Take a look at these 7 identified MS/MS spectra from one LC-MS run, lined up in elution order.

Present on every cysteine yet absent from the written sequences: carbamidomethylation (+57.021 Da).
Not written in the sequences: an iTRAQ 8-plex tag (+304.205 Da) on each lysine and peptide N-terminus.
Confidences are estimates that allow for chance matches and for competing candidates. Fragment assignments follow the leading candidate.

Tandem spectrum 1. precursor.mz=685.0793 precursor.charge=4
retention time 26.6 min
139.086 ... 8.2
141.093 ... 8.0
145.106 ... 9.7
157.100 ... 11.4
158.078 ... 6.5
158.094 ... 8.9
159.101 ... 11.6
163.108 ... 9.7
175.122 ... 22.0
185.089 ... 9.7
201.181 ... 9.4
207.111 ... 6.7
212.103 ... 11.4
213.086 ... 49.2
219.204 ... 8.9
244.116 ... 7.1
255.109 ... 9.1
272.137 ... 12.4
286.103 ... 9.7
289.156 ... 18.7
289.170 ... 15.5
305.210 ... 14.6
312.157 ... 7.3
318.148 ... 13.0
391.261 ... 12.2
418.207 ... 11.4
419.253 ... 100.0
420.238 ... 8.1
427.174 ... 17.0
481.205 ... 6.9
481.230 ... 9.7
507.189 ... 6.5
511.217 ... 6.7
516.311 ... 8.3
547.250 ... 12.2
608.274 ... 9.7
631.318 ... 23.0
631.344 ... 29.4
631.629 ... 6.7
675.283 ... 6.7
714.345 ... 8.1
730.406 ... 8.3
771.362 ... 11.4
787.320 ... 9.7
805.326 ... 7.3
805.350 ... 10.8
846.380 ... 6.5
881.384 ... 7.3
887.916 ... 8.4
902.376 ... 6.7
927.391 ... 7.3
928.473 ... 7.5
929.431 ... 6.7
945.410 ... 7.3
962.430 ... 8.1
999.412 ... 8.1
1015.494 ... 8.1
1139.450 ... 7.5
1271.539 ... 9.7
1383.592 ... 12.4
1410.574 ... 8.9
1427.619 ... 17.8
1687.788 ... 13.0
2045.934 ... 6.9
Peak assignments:
y1 +R 175.122
y2 +N 289.156
y3 +E 418.207
y4 +E 547.250
y6 +EE 805.326
y15+++ 631.629
b1 +N 419.253
b2 +P 516.311
b3 +D 631.344
b4 +V 730.406
y1-NH3 158.094
y2-NH3 272.137
y6-H2O 787.320
y9-NH3++ 608.274
y11-NH3 1427.619
y13-NH3 1687.788
y14-NH3++ 887.916
b6-H2O 928.473
b7-H2O 1015.494
a1 391.261
internal PD 213.086
internal PDV 312.157
Proposed peptide: NPDVDTSFLPDRDREEEENR, secure
Matched intensity: 49% | Cleavages seen: 10 of 19 | Measured neutral mass: 2736.288 Da | Residues the ladder does not order: T6-R14

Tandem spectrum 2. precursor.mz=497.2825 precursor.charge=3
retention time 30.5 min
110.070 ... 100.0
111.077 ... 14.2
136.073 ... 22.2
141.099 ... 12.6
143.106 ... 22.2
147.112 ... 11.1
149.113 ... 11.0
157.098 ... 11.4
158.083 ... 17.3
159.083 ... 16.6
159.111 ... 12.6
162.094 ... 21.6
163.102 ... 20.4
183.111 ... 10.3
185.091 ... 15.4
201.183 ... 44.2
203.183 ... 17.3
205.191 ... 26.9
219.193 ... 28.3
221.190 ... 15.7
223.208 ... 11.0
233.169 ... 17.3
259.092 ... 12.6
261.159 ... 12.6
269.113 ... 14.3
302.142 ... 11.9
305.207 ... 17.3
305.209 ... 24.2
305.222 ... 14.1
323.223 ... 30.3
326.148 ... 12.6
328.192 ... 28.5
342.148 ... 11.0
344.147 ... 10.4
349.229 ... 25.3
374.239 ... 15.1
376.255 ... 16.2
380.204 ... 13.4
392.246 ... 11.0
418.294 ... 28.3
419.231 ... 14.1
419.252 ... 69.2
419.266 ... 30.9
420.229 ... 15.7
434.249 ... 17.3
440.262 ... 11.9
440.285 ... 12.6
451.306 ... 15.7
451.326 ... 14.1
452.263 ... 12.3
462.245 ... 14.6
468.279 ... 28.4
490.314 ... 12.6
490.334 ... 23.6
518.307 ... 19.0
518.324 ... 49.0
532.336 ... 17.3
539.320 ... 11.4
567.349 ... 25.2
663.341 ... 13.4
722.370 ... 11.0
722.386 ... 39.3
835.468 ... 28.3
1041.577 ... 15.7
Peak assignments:
y6 722.386
y7 +L 835.468
b1 +N 419.252
b2 +V 518.324
b3++ +H 328.192
a2 490.334
internal FITG 419.231
imm H 110.070
Proposed peptide: NVHLFITGER, probable
Matched intensity: 27% | Cleavages seen: 4 of 9 | Measured neutral mass: 1488.826 Da | Residues the ladder does not order: F5-R10

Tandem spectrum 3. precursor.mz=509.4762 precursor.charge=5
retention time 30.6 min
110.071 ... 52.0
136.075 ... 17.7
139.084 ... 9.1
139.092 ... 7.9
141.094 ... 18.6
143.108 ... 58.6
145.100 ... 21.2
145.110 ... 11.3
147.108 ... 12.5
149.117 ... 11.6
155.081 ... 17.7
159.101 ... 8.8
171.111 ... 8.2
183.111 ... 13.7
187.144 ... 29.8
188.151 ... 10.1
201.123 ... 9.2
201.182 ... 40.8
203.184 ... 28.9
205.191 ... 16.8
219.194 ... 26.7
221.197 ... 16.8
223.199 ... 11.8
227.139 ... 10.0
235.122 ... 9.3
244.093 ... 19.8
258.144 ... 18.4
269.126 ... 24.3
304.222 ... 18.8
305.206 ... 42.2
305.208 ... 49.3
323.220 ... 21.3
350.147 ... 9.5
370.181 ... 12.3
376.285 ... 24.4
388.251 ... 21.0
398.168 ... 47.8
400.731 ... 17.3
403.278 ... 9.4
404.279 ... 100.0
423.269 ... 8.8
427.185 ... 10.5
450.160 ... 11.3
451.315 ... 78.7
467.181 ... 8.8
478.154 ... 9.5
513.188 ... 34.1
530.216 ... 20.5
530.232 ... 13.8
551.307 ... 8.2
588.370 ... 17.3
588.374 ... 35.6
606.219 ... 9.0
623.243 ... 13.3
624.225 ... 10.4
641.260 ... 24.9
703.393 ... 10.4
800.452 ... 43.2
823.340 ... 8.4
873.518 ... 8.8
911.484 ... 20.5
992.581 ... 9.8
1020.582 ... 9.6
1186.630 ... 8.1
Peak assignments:
y1 +K 451.315
y2 +H 588.374
y3 +D 703.393
y4 +P 800.452
y4++ 400.731
y8 1186.630
b1 +V 404.279
y5-H2O 911.484
a1 376.285
internal ISG 258.144
internal PGNE 398.168
internal PGNED 513.188
imm H 110.071
tag ion 305.208
Proposed peptide: VPGNEDQVTISGLEPDHK, probable
Matched intensity: 40% | Cleavages seen: 6 of 17 | Measured neutral mass: 2542.345 Da | Residues the ladder does not order: P2-I10, S11-E14

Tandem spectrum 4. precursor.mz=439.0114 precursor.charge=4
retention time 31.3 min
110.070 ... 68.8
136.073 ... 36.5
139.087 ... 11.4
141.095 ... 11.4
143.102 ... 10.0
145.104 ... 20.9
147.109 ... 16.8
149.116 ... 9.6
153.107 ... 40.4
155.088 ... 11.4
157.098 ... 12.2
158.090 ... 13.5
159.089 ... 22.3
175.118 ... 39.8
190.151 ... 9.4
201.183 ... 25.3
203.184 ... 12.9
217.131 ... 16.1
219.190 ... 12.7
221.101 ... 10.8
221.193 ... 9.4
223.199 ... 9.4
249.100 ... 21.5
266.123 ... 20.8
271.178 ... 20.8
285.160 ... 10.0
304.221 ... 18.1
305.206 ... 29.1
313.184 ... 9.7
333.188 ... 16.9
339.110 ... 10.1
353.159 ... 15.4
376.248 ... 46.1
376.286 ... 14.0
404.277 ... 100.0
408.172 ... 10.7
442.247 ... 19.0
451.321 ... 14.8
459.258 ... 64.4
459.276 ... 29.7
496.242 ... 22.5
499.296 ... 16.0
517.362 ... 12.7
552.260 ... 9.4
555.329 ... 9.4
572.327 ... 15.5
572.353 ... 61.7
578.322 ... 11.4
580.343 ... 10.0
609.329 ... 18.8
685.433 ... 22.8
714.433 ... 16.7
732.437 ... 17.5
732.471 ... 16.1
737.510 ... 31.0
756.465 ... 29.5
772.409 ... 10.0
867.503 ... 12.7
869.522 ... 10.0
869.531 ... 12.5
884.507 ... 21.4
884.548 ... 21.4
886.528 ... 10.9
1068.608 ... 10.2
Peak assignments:
y1 +R 175.118
y3 +TG 333.188
y4 +Y 496.242
y5 +L 609.329
y6 +Y 772.409
b1 +K 737.510
y1-NH3 158.090
imm Y 136.073
Proposed peptide: KPFYLYTGR, probable
Matched intensity: 14% | Cleavages seen: 6 of 8 | Measured neutral mass: 1752.016 Da | Residues the ladder does not order: P2-F3, T7-G8

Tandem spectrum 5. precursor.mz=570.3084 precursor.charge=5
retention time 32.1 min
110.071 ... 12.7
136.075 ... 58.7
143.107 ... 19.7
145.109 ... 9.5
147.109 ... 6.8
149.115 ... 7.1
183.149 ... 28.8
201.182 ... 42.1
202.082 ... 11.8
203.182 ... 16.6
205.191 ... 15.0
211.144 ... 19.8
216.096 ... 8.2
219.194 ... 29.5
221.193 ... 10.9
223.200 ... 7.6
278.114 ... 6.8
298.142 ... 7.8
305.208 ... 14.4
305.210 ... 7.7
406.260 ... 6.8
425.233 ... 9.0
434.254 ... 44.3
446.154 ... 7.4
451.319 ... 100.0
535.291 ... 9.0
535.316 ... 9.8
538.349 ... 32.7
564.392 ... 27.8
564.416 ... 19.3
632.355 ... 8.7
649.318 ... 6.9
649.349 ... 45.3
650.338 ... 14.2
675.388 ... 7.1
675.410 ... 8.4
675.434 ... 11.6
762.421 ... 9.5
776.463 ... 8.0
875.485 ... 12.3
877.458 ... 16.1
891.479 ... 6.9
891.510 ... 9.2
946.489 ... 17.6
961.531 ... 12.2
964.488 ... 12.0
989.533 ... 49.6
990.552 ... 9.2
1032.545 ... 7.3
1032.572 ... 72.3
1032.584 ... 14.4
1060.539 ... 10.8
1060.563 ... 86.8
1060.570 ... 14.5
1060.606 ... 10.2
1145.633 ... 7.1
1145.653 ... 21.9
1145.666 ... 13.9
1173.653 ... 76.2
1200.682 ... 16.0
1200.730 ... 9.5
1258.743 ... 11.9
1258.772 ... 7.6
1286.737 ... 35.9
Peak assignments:
y1 +K 451.319
b1 +T 406.260
b5 875.485
b6 +N 989.533
b7 +A 1060.570
b8 +I 1173.653
b9 +I 1286.737
y3-NH3 675.434
a6 961.531
a7 1032.572
a8 1145.653
a9 1258.743
internal SNED 446.154
imm Y 136.075
tag ion 305.210
Proposed peptide: TSRPENAIIYNSNEDFQIK, probable
Matched intensity: 39% | Cleavages seen: 7 of 18 | Measured neutral mass: 2846.506 Da | Residues the ladder does not order: S2-E5, Y10-I18

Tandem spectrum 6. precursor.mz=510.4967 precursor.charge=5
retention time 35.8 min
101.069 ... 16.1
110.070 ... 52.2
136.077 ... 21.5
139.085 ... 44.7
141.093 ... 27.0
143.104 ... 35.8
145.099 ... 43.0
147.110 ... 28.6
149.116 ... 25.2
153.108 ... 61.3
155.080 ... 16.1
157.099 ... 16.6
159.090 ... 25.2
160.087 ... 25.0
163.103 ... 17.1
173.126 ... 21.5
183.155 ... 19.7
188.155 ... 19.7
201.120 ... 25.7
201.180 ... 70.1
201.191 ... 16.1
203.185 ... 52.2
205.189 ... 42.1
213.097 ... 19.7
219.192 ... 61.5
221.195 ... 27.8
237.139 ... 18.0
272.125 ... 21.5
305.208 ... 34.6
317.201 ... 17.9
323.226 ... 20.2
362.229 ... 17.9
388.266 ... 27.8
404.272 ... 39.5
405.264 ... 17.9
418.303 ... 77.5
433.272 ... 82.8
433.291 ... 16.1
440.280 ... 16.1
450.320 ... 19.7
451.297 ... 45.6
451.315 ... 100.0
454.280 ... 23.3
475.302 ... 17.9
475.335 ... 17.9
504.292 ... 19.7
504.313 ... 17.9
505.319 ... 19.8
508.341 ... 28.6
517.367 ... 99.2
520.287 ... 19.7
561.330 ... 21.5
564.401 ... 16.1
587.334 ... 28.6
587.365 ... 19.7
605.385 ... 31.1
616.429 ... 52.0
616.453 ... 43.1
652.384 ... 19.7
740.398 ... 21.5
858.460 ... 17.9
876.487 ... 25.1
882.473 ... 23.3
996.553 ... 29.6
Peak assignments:
y1 +K 451.315
y2 +L 564.401
b1 +Q 433.272
b2 +A 504.313
b6 876.487
b3-H2O 587.334
b6-H2O 858.460
Proposed peptide: QATVGDINTERPGLLDLK, probable
Matched intensity: 14% | Cleavages seen: 5 of 17 | Measured neutral mass: 2547.447 Da | Residues the ladder does not order: T3-D6, I7-D16

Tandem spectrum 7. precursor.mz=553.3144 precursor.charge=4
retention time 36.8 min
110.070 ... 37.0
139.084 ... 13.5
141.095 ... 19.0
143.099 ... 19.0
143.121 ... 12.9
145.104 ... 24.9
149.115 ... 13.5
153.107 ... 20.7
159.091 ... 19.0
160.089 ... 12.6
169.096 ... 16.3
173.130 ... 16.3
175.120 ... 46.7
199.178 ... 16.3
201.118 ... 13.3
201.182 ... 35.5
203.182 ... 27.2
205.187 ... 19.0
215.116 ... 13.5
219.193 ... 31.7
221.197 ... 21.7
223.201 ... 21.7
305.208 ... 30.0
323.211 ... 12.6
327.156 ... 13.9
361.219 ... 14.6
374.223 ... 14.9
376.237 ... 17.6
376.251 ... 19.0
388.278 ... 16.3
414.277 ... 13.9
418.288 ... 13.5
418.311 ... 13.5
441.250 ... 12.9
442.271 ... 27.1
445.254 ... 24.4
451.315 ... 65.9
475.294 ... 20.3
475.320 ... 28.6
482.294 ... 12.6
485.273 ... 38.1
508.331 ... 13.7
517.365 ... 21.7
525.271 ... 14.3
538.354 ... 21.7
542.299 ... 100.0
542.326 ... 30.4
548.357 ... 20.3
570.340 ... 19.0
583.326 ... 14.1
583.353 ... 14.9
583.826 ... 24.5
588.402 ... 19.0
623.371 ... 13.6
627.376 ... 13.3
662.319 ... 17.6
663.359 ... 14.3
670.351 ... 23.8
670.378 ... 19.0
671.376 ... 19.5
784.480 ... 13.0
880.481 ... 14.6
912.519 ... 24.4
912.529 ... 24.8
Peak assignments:
y1 +R 175.120
y4 +AAQ 445.254
y5 +P 542.299
y6 +Q 670.351
b1 +H 442.271
b2 +Q 570.340
b3 +T 671.376
b5 +LQ 912.519
b6++ +G 485.273
y5-NH3 525.271
b8-H2O++ 583.326
b8-NH3++ 583.826
a1 414.277
a2 542.326
imm H 110.070
Proposed peptide: HQTLQGLTFPLQPAAQR, secure
Matched intensity: 33% | Cleavages seen: 9 of 16 | Measured neutral mass: 2209.228 Da | Residues the ladder does not order: L4-Q5, L7-L11, A14-Q16

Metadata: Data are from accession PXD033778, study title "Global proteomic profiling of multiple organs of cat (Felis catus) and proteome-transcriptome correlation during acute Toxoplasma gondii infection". The origin of the sample is Felis catus. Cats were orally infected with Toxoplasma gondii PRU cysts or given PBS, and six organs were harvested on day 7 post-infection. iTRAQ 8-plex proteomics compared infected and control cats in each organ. The sample: time: 7 days post-infection. The protein sample was treated with trypsin for digestion. The mass spectrometer used for acquisition was TripleTOF 5600.